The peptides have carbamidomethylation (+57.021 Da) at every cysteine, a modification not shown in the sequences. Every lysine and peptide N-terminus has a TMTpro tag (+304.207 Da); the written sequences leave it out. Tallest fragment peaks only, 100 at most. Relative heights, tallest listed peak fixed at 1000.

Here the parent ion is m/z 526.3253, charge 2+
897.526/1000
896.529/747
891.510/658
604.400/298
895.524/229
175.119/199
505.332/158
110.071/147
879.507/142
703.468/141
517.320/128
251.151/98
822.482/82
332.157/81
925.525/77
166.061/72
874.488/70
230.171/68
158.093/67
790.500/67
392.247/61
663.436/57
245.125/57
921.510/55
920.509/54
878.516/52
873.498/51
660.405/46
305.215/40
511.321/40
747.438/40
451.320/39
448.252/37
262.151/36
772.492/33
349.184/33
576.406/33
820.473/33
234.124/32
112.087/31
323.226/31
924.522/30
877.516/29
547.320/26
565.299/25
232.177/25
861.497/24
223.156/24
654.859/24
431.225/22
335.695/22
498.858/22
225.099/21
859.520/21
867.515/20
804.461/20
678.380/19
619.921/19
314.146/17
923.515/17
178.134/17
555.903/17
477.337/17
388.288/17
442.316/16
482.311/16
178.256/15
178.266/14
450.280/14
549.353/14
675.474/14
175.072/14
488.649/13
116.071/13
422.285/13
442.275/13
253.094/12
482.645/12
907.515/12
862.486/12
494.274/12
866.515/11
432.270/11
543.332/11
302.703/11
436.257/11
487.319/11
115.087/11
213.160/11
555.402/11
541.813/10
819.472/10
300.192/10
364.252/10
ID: SLVVSSR
How sure: 99%
Chemical formula: C39[13C]7H83N11[15N]2O14; Backbone bonds with an ion: 6 of 6; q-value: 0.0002; Source protein: Coenzyme Q-binding protein COQ10 homolog B, mitochondrial (Coq10a, E9Q3H6); Position in protein: 132-138; Neutral mass: 1050.636 Da; Residues whose order the peaks leave open: none
Fragment ions:
ion	m/z
b3+	604.400
y1+	175.119
b2+	505.332
b4+	703.468
prec-H2O++	517.320
y3-NH3+	332.157
y1-NH3+	158.093
b5+	790.500
b1+	392.247
y2-NH3+	245.125
y6+	660.405
cleaved tag	305.215
y4+	448.252
y2+	262.151
b5-H2O+	772.492
y3+	349.184
a3+	576.406
imm(R-NH3)	112.087
y5+	547.320
y4-NH3+	431.225
b6-H2O+	859.520
a2+	477.337
a4+	675.474
b2-H2O+	487.319
a1+	364.252

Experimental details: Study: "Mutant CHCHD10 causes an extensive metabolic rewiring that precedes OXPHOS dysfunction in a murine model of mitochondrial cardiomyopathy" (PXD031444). The sample derives from Mus musculus. Conditions of this sample: material: heart. The proteins underwent trypsin digestion. Mass spectrometer: Orbitrap Fusion Lumos. Fragmentation method: HCD.